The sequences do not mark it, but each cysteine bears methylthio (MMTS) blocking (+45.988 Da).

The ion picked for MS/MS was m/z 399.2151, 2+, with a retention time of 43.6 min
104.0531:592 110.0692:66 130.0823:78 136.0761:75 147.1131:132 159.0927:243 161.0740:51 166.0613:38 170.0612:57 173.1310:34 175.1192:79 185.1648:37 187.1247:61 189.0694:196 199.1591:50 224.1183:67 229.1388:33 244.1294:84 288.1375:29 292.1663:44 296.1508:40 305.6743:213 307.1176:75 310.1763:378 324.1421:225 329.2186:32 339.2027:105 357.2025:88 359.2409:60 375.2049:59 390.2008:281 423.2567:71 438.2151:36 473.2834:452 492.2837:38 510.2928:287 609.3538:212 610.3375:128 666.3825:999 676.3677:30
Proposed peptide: MGVSIYK
Estimated probability: 0.99
Alternatives: -
Modifications: none
Monoisotopic mass: 796.4153 Da
Intensity explained: 51%
Protein match: AP180 N-terminal homology (ANTH) domain-containing protein (POCTA_138.1.T0260066, A0A8S1TK32)
Location: 353-359
Neutral mass: 796.416 Da
Matched peaks: 104.0531 is immonium M, 136.0761 is immonium Y, 147.1131 is y1, 161.0740 is a2, 189.0694 is b2, 244.1294 is internal GVS, 288.1375 is b3, 292.1663 is y2-H2O, 310.1763 is y2, 423.2567 is y3, 492.2837 is y4-H2O, 510.2928 is y4, 666.3825 is y6

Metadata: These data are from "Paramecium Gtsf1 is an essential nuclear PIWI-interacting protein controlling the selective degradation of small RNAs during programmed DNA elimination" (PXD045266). Species of origin: Paramecium triaurelia. Sample details: strain: 51; material: whole cells; time: about 1.5 h before onset of autogamy; extract: anti-FLAG immunoprecipitation. Peptides were generated by digestion with trypsin. The instrument used was LTQ Orbitrap Elite.